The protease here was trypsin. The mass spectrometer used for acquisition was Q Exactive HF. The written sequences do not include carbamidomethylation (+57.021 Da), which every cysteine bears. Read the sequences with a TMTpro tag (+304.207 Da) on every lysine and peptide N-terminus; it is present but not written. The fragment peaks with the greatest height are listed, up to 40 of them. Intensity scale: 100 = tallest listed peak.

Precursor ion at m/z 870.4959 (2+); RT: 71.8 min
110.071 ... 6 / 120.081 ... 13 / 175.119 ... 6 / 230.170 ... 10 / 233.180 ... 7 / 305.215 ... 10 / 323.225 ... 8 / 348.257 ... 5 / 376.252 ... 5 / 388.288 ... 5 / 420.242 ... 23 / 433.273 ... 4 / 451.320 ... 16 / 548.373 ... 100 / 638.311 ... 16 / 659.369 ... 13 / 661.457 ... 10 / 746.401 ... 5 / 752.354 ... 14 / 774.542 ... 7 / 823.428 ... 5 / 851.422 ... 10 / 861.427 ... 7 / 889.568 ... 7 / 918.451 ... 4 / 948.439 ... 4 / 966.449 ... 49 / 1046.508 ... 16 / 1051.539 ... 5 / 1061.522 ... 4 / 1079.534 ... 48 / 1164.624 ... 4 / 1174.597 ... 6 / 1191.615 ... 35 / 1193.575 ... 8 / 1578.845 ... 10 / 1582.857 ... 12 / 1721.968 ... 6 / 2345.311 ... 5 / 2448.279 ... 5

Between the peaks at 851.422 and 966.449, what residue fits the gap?
The gap equals 115.027 and corresponds to aspartate (D), which has a residue mass of 115.027.

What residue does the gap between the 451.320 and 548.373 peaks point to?
Observed 97.053, residue mass 97.053, matched to proline (P).

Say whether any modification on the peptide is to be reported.
Affirmative: dioxidation on W2.

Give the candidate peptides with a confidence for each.
1. DW(+31.99)NVDLIPK (prob. 90%)

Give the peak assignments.
tag ion 305.22 | b1 420.24 | y1 451.32 | y2 548.37 | b2 638.31 | y3 661.46 | b3 752.35 | y4 774.54 | a4 823.43 | b4 851.42 | y5 889.57 | b5-H2O 948.44 | b5 966.45 | a6 1051.54 | b6-H2O 1061.52 | b6 1079.53 | b7-H2O 1174.60

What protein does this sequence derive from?
Rab GDP dissociation inhibitor alpha (Gdi1, P50398), residues 71 to 79 (shared; other genes: 1).